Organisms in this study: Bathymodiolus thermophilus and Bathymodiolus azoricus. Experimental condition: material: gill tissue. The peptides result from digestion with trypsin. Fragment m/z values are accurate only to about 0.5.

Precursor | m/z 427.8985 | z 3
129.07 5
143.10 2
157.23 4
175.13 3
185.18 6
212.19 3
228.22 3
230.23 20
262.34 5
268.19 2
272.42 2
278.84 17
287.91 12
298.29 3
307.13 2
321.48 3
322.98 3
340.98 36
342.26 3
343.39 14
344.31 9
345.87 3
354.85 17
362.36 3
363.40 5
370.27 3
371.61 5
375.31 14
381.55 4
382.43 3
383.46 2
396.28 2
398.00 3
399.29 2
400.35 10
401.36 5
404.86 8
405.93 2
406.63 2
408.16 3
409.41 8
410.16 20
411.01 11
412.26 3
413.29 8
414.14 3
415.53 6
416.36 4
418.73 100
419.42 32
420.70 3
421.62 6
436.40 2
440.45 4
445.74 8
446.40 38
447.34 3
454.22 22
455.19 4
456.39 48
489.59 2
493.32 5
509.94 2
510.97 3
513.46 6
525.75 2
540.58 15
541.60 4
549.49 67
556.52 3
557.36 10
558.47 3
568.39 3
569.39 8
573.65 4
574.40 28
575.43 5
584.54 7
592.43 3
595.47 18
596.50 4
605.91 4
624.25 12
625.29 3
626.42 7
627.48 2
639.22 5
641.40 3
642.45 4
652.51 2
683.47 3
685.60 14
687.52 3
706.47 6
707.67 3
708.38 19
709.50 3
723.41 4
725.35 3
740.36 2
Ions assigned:
375.31,y3
446.40,y4
574.40,y5
287.91,y5²⁺
687.52,y6
549.49,y10²⁺
185.18,b2
595.47,b6
708.38,b7
354.85,b7²⁺
418.73,b8²⁺
454.22,b9²⁺
557.36,y5-NH3
540.58,y10-H2O²⁺
447.34,y4 isotope
558.47,y5-NH3 isotope
575.43,y5 isotope
596.50,b6 isotope
709.50,b7 isotope
Candidates:
- ALDHSAIQAIDK (almost certain, 99%)
Modifications: none | Elemental formula: C55H92N16O19 | Theoretical neutral mass: 1280.6725 Da | Intensity explained: 43% | Bonds covered: 5 of 11 | Precursor neutral mass: 1280.674 Da | Stretches of unproven order: A1-L2, D3-A6, I10-K12